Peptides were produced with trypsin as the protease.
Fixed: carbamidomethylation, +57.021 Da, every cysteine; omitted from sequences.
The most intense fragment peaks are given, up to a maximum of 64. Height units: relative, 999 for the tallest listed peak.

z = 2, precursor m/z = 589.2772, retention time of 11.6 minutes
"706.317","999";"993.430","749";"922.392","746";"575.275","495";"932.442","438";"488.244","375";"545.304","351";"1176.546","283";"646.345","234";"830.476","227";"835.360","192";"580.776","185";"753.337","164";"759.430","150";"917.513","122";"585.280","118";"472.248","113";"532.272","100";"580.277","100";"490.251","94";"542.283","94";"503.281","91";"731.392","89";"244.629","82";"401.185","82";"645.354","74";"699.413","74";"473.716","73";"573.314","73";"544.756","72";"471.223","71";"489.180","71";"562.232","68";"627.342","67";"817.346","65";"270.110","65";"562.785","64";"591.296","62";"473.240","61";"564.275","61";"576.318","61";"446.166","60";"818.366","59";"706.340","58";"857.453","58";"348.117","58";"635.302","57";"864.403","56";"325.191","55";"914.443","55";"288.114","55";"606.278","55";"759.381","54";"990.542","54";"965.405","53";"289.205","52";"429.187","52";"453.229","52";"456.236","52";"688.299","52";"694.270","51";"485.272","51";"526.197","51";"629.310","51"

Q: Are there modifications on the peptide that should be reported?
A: No, none to report.

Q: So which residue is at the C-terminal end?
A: Arginine (R)

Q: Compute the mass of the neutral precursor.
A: 1176.540 Da, found by subtracting 1.00728 from the m/z and multiplying the difference by 2.

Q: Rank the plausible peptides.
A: ALASEMSPDTR
Conf.: 0.99
Next best: nothing close

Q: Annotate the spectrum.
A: {"706.317": "y6", "993.430": "y9", "922.392": "y8", "575.275": "y5", "488.244": "y4", "835.360": "y7", "580.277": "precursor-H2O²⁺", "544.756": "y10-H2O²⁺", "471.223": "y4-NH3", "817.346": "y7-H2O"}

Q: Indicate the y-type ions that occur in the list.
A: y4, y5, y6, y7, y8 and y9.